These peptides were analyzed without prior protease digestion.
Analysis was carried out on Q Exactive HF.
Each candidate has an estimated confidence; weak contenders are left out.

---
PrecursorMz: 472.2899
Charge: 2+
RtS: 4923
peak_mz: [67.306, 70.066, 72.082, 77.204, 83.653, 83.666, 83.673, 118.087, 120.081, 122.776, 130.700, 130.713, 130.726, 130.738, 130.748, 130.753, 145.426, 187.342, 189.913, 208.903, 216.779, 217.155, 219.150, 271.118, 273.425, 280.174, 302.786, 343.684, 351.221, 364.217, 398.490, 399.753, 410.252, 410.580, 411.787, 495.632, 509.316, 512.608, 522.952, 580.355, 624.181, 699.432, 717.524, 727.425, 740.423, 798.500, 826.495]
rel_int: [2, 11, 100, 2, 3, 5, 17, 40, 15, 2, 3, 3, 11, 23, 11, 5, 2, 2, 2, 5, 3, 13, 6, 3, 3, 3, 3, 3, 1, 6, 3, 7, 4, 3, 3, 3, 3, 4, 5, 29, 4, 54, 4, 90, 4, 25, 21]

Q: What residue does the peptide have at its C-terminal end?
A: Valine, i.e. V.

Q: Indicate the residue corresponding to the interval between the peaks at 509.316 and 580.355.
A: The step is 71.039; alanine (A) has residue mass 71.037 and matches it.

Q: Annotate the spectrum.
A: 70.066: immonium P, 72.082: immonium V, 118.087: y1, 120.081: immonium F, 217.155: y2, 364.217: y3, 410.252: b4, 509.316: b5, 580.355: b6, 699.432: a7, 727.425: b7, 798.500: a8, 826.495: b8

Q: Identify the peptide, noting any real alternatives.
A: {"GPVRVAFVV": "secure"}

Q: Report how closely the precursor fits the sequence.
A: The error is +0.2 ppm relative to the theoretical m/z of 472.2898.

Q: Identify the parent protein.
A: CCN family member 2 (CCN2, P29279), residues 7 to 15.

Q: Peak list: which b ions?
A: b4, b5, b6, b7 and b8.

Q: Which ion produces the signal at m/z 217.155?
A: The peak at m/z 217.155 is y2: the last 2 residues (VV), charge 1+.